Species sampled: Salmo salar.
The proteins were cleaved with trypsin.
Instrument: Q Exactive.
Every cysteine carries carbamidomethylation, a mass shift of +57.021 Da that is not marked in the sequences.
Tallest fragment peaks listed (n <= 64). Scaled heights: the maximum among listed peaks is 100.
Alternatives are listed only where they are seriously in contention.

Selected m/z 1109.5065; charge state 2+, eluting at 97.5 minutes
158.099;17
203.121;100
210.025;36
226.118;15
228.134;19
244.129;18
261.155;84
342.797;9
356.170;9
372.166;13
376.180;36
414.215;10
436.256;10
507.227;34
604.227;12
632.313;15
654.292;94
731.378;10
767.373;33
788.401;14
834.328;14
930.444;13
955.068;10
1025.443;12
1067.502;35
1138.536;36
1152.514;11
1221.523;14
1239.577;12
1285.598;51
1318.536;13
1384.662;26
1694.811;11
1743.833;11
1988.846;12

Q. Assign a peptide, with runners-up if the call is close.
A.
1) MVSGTDNEVFAHYIFMDNK | 0.99

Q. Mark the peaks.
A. a2 (203.121); y2-NH3 (244.129); y2 (261.155); int FAH (356.170); int AHY (372.166); y3 (376.180); int HYI (414.215); y4 (507.227); y5 (654.292); y6 (767.373); b8 (834.328); y7 (930.444); y8 (1067.502); y9 (1138.536); y10 (1285.598); y11 (1384.662)

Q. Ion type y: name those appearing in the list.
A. y2, y3, y4, y5, y6, y7, y8, y9, y10 and y11.

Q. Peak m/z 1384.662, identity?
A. You are looking at y11 at m/z 1384.662, which corresponds to the last 11 residues (VFAHYIFMDNK), charge 1+.